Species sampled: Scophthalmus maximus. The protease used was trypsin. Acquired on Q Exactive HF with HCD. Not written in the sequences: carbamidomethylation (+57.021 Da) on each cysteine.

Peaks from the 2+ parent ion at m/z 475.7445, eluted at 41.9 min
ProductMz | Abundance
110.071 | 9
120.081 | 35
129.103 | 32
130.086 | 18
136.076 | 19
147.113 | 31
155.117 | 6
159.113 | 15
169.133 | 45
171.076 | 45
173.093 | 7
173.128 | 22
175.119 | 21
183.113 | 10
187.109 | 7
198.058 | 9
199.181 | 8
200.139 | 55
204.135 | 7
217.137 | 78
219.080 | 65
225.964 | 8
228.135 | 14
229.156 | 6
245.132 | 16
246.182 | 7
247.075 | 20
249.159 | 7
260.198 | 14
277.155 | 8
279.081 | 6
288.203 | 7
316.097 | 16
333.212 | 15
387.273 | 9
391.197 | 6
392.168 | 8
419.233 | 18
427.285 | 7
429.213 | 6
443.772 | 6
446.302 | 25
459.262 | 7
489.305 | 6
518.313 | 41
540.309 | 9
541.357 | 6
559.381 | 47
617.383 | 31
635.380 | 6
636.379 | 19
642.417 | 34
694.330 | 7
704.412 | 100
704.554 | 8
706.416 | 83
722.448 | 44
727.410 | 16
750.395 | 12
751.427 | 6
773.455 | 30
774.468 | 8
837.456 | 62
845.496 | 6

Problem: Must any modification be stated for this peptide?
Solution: No modification to report.

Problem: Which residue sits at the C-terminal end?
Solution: R (arginine).

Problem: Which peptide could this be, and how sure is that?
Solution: DMSVMVLR
How sure: 0.99

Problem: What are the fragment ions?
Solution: 175.119 is y1; 219.080 is a2; 247.075 is b2; 288.203 is y2; 316.097 is b3-H2O; 387.273 is y3; 518.313 is y4; 617.383 is y5; 704.412 is y6
Probable co-eluting peptide: NLYIISVK/2 at m/z 475.29, with 147.113 is y1; 228.135 is b2; 246.182 is y2; 333.212 is y3; 391.197 is b3; 446.302 is y4; 559.381 is y5; 722.448 is y6